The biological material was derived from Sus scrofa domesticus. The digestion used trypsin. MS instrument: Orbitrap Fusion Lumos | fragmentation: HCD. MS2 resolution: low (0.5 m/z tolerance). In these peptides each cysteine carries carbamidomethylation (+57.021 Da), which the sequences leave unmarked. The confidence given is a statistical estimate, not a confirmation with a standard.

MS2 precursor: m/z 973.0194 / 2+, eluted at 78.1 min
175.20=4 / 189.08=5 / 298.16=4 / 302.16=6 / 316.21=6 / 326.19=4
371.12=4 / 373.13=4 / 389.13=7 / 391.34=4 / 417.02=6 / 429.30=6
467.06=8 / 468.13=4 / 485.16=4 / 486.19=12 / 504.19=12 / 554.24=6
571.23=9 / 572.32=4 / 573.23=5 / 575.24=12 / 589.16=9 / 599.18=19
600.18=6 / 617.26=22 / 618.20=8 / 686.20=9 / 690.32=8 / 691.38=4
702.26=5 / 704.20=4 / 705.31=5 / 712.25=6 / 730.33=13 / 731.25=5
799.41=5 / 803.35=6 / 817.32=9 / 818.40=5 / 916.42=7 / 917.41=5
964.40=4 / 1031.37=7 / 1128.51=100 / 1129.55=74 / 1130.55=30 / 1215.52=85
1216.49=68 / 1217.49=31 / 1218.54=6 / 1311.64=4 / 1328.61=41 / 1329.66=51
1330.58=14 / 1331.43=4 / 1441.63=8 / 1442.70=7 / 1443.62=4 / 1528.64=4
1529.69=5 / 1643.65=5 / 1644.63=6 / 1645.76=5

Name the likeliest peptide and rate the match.
GMIDSLLSPDLLDSVLTR
Posterior probability: 99%

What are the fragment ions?
  189.08 b2
  302.16 b3
  371.12 y3-H2O
  417.02 b4
  486.19 b5-H2O
  504.19 b5
  575.24 y5
  589.16 a6
  599.18 b6-H2O
  617.26 b6
  618.20 b6 iso1
  690.32 y6
  691.38 y6 iso1
  702.26 a7
  712.25 b7-H2O
  730.33 b7
  731.25 b7 iso1
  799.41 b8-H2O
  803.35 y7
  817.32 b8
  818.40 b8 iso1
  916.42 y8
  917.41 y8 iso1
  1031.37 y9
  1128.51 y10
  1129.55 y10 iso1
  1215.52 y11
  1216.49 y11 iso1
  1311.64 y12-NH3
  1328.61 y12
  1441.63 y13
  1442.70 y13 iso1
  1643.65 y15
  1644.63 y15 iso1

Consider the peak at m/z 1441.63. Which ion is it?
Peak m/z 1441.63 -> y13: the last 13 residues (LLSPDLLDSVLTR), charge 1+.